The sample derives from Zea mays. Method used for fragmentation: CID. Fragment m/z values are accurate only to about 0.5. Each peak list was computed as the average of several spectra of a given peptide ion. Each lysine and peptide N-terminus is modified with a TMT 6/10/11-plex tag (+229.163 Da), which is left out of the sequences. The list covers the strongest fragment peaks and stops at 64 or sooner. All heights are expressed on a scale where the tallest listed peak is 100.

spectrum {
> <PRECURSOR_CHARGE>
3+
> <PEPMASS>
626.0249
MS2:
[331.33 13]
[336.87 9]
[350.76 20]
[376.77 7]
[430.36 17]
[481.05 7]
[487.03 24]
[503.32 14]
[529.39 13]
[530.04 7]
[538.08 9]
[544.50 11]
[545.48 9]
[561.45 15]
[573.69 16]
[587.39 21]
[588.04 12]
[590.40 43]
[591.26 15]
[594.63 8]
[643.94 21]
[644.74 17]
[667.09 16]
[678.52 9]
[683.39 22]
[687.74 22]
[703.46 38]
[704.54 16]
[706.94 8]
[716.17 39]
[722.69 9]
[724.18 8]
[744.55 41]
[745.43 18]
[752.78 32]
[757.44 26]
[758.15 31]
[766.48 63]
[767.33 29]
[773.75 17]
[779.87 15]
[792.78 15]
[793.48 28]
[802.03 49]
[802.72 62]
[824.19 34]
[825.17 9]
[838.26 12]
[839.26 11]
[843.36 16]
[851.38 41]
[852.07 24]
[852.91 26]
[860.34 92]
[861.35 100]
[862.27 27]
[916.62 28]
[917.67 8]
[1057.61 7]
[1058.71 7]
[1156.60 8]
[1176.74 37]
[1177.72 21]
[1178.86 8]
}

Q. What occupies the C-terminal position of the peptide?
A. Arginine (R).

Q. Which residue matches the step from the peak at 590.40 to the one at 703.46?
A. For a gap of 113.06, the match is leucine or isoleucine (L/I), with residue mass 113.08.

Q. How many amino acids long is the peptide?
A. The peptide has 16 residues.

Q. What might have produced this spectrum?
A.
1. TVNRPYGGVLSGTAVR (almost certain)

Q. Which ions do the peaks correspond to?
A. b1 = 331.33 | b4^2 = 350.76 | b2 or y9^2 = 430.36 | b6^2 = 481.05 | y5 = 503.32 | b8^2 = 538.08 | b3 = 544.50 | b9^2 = 587.39 | y6 = 590.40 | y6+i = 591.26 | b10^2 = 643.94 | y13^2 = 667.09 | b11-H2O^2 = 678.52 | b11^2 = 687.74 | y7 = 703.46 | y7+i = 704.54 | b12-H2O^2 = 706.94 | b12^2 = 716.17 | y14^2 = 724.18 | b13^2 = 766.48 | y15^2 = 773.75 | b14^2 = 802.03 | b15^2 = 851.38 | y10 = 916.62 | y10+i = 917.67 | b8-NH3 = 1057.61 | y12 = 1176.74 | y12+i = 1177.72

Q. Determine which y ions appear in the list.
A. y5, y6, y7, y10, y12, y13, y14 and y15.

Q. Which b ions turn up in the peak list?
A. b1, b3, b4, b6, b8, b9, b10, b11, b12, b13, b14 and b15.